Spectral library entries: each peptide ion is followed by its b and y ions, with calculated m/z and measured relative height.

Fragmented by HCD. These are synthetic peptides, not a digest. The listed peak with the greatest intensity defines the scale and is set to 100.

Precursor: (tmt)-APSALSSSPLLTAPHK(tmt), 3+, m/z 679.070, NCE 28
257.171 ; intensité 10 = y2^2
301.207 ; intensité 10 = b1
305.697 ; intensité 46 = y3^2
341.216 ; intensité 9 = y4^2
376.276 ; intensité 13 = y1
391.740 ; intensité 8 = y5^2
448.282 ; intensité 7 = y6^2
513.335 ; intensité 7 = y2
553.350 ; intensité 15 = y8^2
556.329 ; intensité 6 = b4
610.387 ; intensité 100 = y3
669.413 ; intensité 18 = b5
681.424 ; intensité 18 = y4
683.898 ; intensité 2 = y11^2
756.445 ; intensité 5 = b6
782.472 ; intensité 22 = y5
830.467 ; intensité 3 = b15^2
843.477 ; intensité 7 = b7
868.001 ; intensité 10 = y15^2
895.556 ; intensité 7 = y6
930.509 ; intensité 31 = b8
1105.693 ; intensité 6 = y8
1140.646 ; intensité 9 = b10
1253.730 ; intensité 3 = b11
1354.778 ; intensité 3 = b12
1425.815 ; intensité 5 = b13

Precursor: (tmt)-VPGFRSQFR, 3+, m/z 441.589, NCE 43
175.119 ; intensité 54 = y1
322.187 ; intensité 13 = y2
329.239 ; intensité 100 = b1
347.193 ; intensité 2 = y5^2
393.745 ; intensité 11 = b5^2
420.727 ; intensité 2 = y6^2
426.291 ; intensité 5 = b2
437.261 ; intensité 4 = b6^2
449.238 ; intensité 3 = y7^2
450.246 ; intensité 7 = y3
483.313 ; intensité 33 = b3
497.764 ; intensité 28 = y8^2
501.290 ; intensité 4 = b7^2
537.278 ; intensité 23 = y4
574.824 ; intensité 2 = b8^2
630.381 ; intensité 3 = b4
994.522 ; intensité 1 = y8

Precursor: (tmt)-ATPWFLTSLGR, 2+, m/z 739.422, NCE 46
175.119 ; intensité 53 = y1
232.140 ; intensité 15 = y2
301.207 ; intensité 100 = b1
345.224 ; intensité 12 = y3
402.255 ; intensité 69 = b2
432.257 ; intensité 10 = y4
499.308 ; intensité 3 = b3
533.304 ; intensité 12 = y5
646.388 ; intensité 11 = y6
685.387 ; intensité 56 = b4
793.457 ; intensité 13 = y7
832.456 ; intensité 29 = b5
945.540 ; intensité 5 = b6
979.536 ; intensité 7 = y8
1046.587 ; intensité 2 = b7
1076.589 ; intensité 15 = y9
1133.619 ; intensité 3 = b8
1177.636 ; intensité 2 = y10
1303.725 ; intensité 3 = b10

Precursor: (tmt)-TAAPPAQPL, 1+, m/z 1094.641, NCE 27
331.218 ; intensité 3 = b1
402.255 ; intensité 9 = b2
473.292 ; intensité 49 = b3
525.303 ; intensité 2 = y5
570.345 ; intensité 9 = b4
622.356 ; intensité 100 = y6
693.393 ; intensité 5 = y7
738.435 ; intensité 13 = b6
764.430 ; intensité 1 = y8
866.493 ; intensité 66 = b7

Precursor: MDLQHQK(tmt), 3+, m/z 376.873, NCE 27
247.075 ; intensité 7 = b2
321.200 ; intensité 38 = y3^2
376.276 ; intensité 100 = y1
385.230 ; intensité 4 = y4^2
441.772 ; intensité 18 = y5^2
499.285 ; intensité 79 = y6^2
504.334 ; intensité 24 = y2
641.393 ; intensité 17 = y3
769.452 ; intensité 2 = y4

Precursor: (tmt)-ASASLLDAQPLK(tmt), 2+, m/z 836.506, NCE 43
301.207 ; intensité 54 = b1
376.276 ; intensité 100 = y1
388.239 ; intensité 55 = b2
459.276 ; intensité 43 = b3
489.360 ; intensité 13 = y2
546.308 ; intensité 78 = b4
586.413 ; intensité 99 = y3
659.393 ; intensité 45 = b5
714.471 ; intensité 4 = y4
772.477 ; intensité 17 = b6
785.508 ; intensité 12 = y5
887.504 ; intensité 63 = b7
900.535 ; intensité 5 = y6
958.541 ; intensité 15 = b8
1013.619 ; intensité 3 = y7
1086.599 ; intensité 11 = b9
1213.735 ; intensité 1 = y9

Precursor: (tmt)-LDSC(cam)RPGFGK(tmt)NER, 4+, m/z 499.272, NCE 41
175.119 ; intensité 59 = y1
304.162 ; intensité 5 = y2
343.254 ; intensité 17 = b1
378.547 ; intensité 3 = y8^3
388.235 ; intensité 2 = y4^2
416.746 ; intensité 6 = y5^2
418.204 ; intensité 4 = y3
431.226 ; intensité 18 = b5^2
458.281 ; intensité 72 = b2
479.753 ; intensité 2 = b6^2
483.924 ; intensité 1 = y10^3
490.280 ; intensité 10 = y6^2
508.263 ; intensité 14 = b7^2
512.935 ; intensité 38 = y11^3
518.790 ; intensité 34 = y7^2
526.294 ; intensité 8 = b10^3
545.313 ; intensité 28 = b3
551.277 ; intensité 6 = y12^3
564.308 ; intensité 9 = b11^3
567.317 ; intensité 100 = y8^2
581.797 ; intensité 4 = b8^2
607.322 ; intensité 16 = b12^3
610.308 ; intensité 3 = b9^2
705.344 ; intensité 13 = b4
768.899 ; intensité 5 = y11^2
826.412 ; intensité 6 = y12^2
1036.574 ; intensité 3 = y7
1133.626 ; intensité 2 = y8

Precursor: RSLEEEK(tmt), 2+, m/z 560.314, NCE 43
244.140 ; intensité 17 = b2
357.224 ; intensité 9 = b3
376.276 ; intensité 100 = y1
486.267 ; intensité 35 = b4
505.318 ; intensité 40 = y2
615.310 ; intensité 31 = b5
634.361 ; intensité 34 = y3
744.352 ; intensité 31 = b6
763.404 ; intensité 50 = y4
876.488 ; intensité 14 = y5
963.520 ; intensité 99 = y6

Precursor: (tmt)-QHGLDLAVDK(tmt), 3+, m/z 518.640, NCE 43
248.147 ; intensité 91 = b2^2
276.658 ; intensité 95 = b3^2
333.200 ; intensité 11 = b4^2
358.229 ; intensité 68 = b1
376.276 ; intensité 59 = y1
390.714 ; intensité 100 = b5^2
447.256 ; intensité 1 = b6^2
491.303 ; intensité 44 = y2
495.288 ; intensité 24 = b2
552.309 ; intensité 42 = b3
590.371 ; intensité 23 = y3
661.408 ; intensité 14 = y4
665.393 ; intensité 6 = b4
774.492 ; intensité 2 = y5
780.420 ; intensité 27 = b5
893.504 ; intensité 2 = b6

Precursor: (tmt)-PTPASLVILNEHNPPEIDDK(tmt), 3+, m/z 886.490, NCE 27
376.276 ; intensité 20 = y1
491.303 ; intensité 7 = y2
521.785 ; intensité 33 = y7^2
647.335 ; intensité 7 = y9^2
751.432 ; intensité 27 = b12^2
808.454 ; intensité 100 = b13^2
856.980 ; intensité 7 = b14^2
895.545 ; intensité 13 = b7
945.509 ; intensité 13 = y6
1008.629 ; intensité 7 = b8
1042.562 ; intensité 73 = y7
1121.713 ; intensité 7 = b9
1156.605 ; intensité 7 = y8

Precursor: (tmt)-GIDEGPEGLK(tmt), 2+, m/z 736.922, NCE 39
287.192 ; intensité 44 = b1
376.276 ; intensité 63 = y1
400.276 ; intensité 25 = b2
489.360 ; intensité 10 = y2
515.303 ; intensité 100 = b3
546.381 ; intensité 39 = y3
644.345 ; intensité 29 = b4
675.424 ; intensité 3 = y4
701.367 ; intensité 20 = b5
772.477 ; intensité 18 = y5
798.419 ; intensité 2 = b6
829.498 ; intensité 28 = y6
927.462 ; intensité 14 = b7
958.541 ; intensité 21 = y7
984.484 ; intensité 13 = b8
1073.568 ; intensité 10 = y8
1097.568 ; intensité 10 = b9
1186.652 ; intensité 3 = y9

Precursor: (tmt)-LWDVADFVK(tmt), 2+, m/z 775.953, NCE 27
343.254 ; intensité 64 = b1
376.276 ; intensité 46 = y1
475.344 ; intensité 12 = y2
529.334 ; intensité 23 = b2
622.413 ; intensité 86 = y3
644.361 ; intensité 100 = b3
737.440 ; intensité 19 = y4
743.429 ; intensité 28 = b4
808.477 ; intensité 33 = y5
814.466 ; intensité 16 = b5
907.545 ; intensité 67 = y6
929.493 ; intensité 51 = b6
1022.572 ; intensité 17 = y7
1076.561 ; intensité 6 = b7
1175.630 ; intensité 10 = b8
1208.651 ; intensité 27 = y8

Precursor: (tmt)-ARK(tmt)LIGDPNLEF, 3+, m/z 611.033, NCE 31
166.086 ; intensité 11 = y1
295.129 ; intensité 2 = y2
520.871 ; intensité 1 = b5^2
549.382 ; intensité 1 = b6^2
606.895 ; intensité 100 = b7^2
619.309 ; intensité 6 = y5
655.421 ; intensité 3 = b8^2
712.443 ; intensité 83 = b9^2
768.985 ; intensité 23 = b10^2
833.506 ; intensité 21 = b11^2
1212.783 ; intensité 1 = b7

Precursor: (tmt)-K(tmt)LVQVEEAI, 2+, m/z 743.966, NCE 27
132.102 ; intensité 2 = y1
203.139 ; intensité 3 = y2
332.182 ; intensité 1 = y3
461.224 ; intensité 1 = y4
464.323 ; intensité 10 = b4^2
513.857 ; intensité 16 = b5^2
578.379 ; intensité 31 = b6^2
587.428 ; intensité 3 = b1
642.900 ; intensité 80 = b7^2
678.419 ; intensité 100 = b8^2
688.351 ; intensité 1 = y6
700.512 ; intensité 1 = b2
799.581 ; intensité 4 = b3
927.639 ; intensité 4 = b4
1026.708 ; intensité 4 = b5
1155.750 ; intensité 3 = b6